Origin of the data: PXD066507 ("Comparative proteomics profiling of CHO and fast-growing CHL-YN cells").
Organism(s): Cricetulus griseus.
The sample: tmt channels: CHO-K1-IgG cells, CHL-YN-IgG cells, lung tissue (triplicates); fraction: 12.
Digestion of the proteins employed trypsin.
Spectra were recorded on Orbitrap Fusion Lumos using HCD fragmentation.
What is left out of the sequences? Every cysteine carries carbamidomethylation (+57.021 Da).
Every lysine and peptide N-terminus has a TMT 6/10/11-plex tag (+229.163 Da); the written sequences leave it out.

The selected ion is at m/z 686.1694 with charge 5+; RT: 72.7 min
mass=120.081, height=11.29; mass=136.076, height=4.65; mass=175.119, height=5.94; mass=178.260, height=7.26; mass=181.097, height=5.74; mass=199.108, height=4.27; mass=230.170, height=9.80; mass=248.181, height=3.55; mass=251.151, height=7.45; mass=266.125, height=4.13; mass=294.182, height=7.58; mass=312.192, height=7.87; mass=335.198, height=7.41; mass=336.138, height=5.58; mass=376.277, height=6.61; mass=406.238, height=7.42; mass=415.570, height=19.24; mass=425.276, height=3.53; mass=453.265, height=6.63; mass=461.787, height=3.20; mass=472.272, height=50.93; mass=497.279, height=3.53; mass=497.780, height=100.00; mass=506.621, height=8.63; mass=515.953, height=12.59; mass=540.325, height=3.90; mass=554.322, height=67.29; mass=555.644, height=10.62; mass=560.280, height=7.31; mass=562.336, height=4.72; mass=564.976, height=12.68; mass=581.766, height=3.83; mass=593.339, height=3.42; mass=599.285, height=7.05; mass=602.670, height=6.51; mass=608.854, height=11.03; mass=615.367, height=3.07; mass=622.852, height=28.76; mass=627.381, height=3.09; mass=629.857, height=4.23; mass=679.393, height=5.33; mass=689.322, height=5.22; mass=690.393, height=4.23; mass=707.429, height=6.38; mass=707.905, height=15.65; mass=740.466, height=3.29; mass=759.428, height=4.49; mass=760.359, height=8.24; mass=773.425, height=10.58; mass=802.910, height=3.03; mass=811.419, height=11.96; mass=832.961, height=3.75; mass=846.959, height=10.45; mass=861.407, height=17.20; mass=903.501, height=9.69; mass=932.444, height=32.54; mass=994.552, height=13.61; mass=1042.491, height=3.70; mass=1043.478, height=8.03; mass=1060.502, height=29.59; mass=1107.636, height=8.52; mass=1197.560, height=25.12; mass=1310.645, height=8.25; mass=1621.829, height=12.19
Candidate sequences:
* GRPEPLDLHLGMFLPTLLHQATAEQQER (0.99)
Monoisotopic mass: 3425.8081 Da
Precursor mass error: +0.7 ppm
Intensity explained: 86%
Backbone bonds with an ion: 18 of 27
Source protein: Acyl-coenzyme A oxidase (Acox1, A0A8C2MAW5)
Protein positions: 95-122
Species: Cricetulus griseus
Precursor neutral mass: 3425.811 Da
Interpreted peaks: b7²⁺ = 497.780 | b8²⁺ = 554.322 | b11³⁺ = 472.272 | y8 = 932.444 | y9 = 1060.502 | b9²⁺ = 622.852 | y10 = 1197.560 | b9³⁺ = 415.570 | y7 = 861.407 | b11²⁺ = 707.905 | b7 = 994.552 | b13³⁺ = 564.976 | b12³⁺ = 515.953 | y14 = 1621.829 | y14²⁺ = 811.419 | immonium F = 120.081 | b12²⁺ = 773.425 | b13²⁺ = 846.959 | cleaved tag = 230.170 | b14²⁺ = 903.501 | b8 = 1107.636 | y11 = 1310.645 | y6 = 760.359 | y9-NH3 = 1043.478 | internal LPT = 312.192 | internal LPT-H2O = 294.182 | internal LH = 251.151 | b4²⁺ = 335.198 | y4 = 560.280 | y10²⁺ = 599.285 | b10³⁺ = 453.265 | b14³⁺ = 602.670 | y1 = 175.119 | internal PT-H2O = 181.097 | internal GMF = 336.138 | b10²⁺ = 679.393 | y5 = 689.322 | internal PTLLH = 562.336 | internal PT = 199.108 | internal PTLLHQ = 690.393 | internal HQ = 266.125 | y9-H2O = 1042.491 | internal LPTL = 425.276 | y14-NH3²⁺ = 802.910